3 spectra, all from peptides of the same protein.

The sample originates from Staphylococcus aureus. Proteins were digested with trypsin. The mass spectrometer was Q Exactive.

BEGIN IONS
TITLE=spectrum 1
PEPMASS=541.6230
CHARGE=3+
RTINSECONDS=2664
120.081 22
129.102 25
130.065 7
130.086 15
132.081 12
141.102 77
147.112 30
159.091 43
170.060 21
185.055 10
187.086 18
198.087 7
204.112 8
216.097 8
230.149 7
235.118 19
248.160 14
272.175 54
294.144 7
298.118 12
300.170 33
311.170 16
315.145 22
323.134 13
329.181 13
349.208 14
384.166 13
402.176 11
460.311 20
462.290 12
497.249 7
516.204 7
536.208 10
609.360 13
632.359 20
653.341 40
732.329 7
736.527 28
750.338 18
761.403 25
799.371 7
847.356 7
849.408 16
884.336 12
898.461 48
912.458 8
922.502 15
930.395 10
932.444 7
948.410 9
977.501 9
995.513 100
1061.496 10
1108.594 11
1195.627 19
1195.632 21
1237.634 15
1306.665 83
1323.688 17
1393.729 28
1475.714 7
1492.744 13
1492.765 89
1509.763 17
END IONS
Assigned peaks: 147.112: y1+ +K | 460.311: y4+ +TIV | 632.359: y6+ +GD | 761.403: y7+ +E | 898.461: y8+ +H | 995.513: y9+ +P | 1108.594: y10+ +L | 1195.632: y11+ +S | 1323.688: y12+ +Q | 1509.763: y13+ +W | 300.170: b2+ +IW | 129.102: y1-H2O+ | 130.086: y1-NH3+ | 977.501: y9-H2O+ | 1306.665: y12-NH3+ | 653.341: y12-H2O++ | 1492.744: y13-NH3+ | 497.249: b4-H2O+ | 272.175: a2+ | 198.087: int(QS-H2O) | 216.097: int(QS) | 235.118: int(PH) | 311.170: int(QSL-H2O) | 315.145: int(WQ) | 329.181: int(QSL) | 384.166: int(WQS-H2O) | 402.176: int(WQS) | 536.208: int(PHEGD) | 159.091: W immonium
Candidate sequences: {"IWQSLPHEGDTIVK": "99%"}

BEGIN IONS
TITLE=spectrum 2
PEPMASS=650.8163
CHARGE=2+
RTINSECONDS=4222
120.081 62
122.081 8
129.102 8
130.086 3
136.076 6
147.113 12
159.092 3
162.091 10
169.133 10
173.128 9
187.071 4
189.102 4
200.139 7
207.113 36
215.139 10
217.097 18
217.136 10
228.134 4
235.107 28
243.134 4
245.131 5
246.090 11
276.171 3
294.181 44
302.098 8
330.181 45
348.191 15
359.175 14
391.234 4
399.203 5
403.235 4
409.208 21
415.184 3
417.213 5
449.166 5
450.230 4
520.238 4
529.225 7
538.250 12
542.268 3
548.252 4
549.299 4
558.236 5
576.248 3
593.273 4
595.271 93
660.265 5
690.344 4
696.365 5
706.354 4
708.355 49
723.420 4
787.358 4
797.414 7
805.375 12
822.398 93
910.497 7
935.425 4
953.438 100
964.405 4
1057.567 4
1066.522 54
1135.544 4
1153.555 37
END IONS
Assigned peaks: 147.113: y1+ +K | 294.181: y2+ +F | 409.208: y3+ +D | 538.250: y4+ +E | 595.271: y5+ +G | 708.355: y6+ +I | 822.398: y7+ +N | 953.438: y8+ +M | 1066.522: y9+ +L | 1153.555: y10+ +S | 235.107: b2+ +FS | 348.191: b3+ +L | 593.273: b5+ +MN | 706.354: b6+ +I | 129.102: y1-H2O+ | 130.086: y1-NH3+ | 276.171: y2-H2O+ | 520.238: y4-H2O+ | 690.344: y6-H2O+ | 805.375: y7-NH3+ | 935.425: y8-H2O+ | 1135.544: y10-H2O+ | 217.097: b2-H2O+ | 330.181: b3-H2O+ | 576.248: b5-NH3+ | 207.113: a2+ | 187.071: int(GE) | 200.139: int(NI-CO) | 217.136: int(LM-CO) | 228.134: int(NI) | 245.131: int(LM) | 246.090: int(MN) | 302.098: int(GED) | 359.175: int(LMN) | 415.184: int(IGED) | 449.166: int(GEDF) | 120.081: F immonium
Candidate sequences: {"FSLMNIGEDFK": "99%"}

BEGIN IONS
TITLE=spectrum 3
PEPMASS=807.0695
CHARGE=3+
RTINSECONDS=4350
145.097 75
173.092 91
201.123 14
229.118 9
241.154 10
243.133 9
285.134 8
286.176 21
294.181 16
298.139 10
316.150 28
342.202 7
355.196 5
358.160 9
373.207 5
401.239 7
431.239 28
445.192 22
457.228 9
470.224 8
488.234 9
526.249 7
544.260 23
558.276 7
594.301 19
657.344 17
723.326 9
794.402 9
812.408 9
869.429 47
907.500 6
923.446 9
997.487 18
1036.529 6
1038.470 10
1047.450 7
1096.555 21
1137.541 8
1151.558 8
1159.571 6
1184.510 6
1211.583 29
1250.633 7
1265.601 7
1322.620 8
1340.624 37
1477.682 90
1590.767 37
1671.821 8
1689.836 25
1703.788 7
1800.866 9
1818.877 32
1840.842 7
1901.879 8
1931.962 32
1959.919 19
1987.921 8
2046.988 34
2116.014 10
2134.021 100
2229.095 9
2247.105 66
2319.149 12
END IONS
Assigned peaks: 294.181: y2+ +FK | 431.239: y3+ +H | 594.301: y4+ +Y | 812.408: y6+ +AF | 869.429: y7+ +G | 997.487: y8+ +Q | 1096.555: y9+ +V | 1211.583: y10+ +D | 1340.624: y11+ +E | 1477.682: y12+ +H | 1590.767: y13+ +I | 1689.836: y14+ +V | 1818.877: y15+ +E | 1931.962: y16+ +I | 2046.988: y17+ +D | 2134.021: y18+ +S | 2247.105: y19+ +L | 1159.571: y20++ +A | 173.092: b2+ +TA | 286.176: b3+ +L | 373.207: b4+ +S | 488.234: b5+ +D | 1322.620: y11-H2O+ | 1671.821: y14-H2O+ | 1800.866: y15-H2O+ | 2116.014: y18-H2O+ | 2229.095: y19-H2O+ | 355.196: b4-H2O+ | 470.224: b5-H2O+ | 145.097: a2+ | 201.123: int(LS) | 229.118: int(DI) | 243.133: int(IE) | 285.134: int(HF) | 298.139: int(LSD-H2O) | 316.150: int(LSD) | 342.202: int(IEV) | 358.160: int(DIE) | 445.192: int(SDIE) | 457.228: int(DIEV)
Candidate sequences: {"TALSDIEVIHEDVQGAFYHFK": "99%"}

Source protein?
Valine--tRNA ligase (valS, Q931Q1).

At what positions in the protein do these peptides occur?
TALSDIEVIHEDVQGAFYHFK (182-202), FSLMNIGEDFK (580-590), IWQSLPHEGDTIVK (691-704).

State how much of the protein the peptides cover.
Of the 876 residues in the protein, the peptides cover 46, or 5%.